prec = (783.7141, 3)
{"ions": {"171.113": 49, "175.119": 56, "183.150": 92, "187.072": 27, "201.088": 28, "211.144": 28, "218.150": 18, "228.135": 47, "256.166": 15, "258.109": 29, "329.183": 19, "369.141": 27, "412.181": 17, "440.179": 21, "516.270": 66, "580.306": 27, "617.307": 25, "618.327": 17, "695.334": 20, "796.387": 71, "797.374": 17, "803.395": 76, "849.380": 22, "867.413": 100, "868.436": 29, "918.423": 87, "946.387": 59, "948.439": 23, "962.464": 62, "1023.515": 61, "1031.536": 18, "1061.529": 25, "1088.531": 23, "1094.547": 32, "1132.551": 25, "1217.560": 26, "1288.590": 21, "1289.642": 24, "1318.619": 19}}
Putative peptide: IDYREVDAVAEGLDWTGFHR (prob. 99%)
Modifications: none | Chemical formula: C105H153N29O33 | Calculated mass: 2348.1186 Da | Mass error: +0.8 ppm | Cleavages seen: 10 of 19 | Observed mass: 2348.120 Da
Interpreted peaks:
y1	175.119
internal AEG	258.109
y4	516.270
y5	617.307
y6	803.395
y7	918.423
b8	962.464
b9	1061.529
y9	1088.531
b10	1132.551
y10	1217.560
y11	1288.590
b12	1318.619
Looks chimeric with: EAEGAVMEEPIVAGVATDFSQAK [z=3] - b2 201.088, y2 218.150, y5 580.306, y6 695.334, y7 796.387, b9 946.387, y10 1023.515, y11 1094.547

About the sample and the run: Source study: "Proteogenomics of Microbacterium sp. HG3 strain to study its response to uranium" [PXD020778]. Derived from Microbacterium sp. Experimental condition: strain: HG3. Enzyme: trypsin. Analysis was carried out on Q Exactive HF.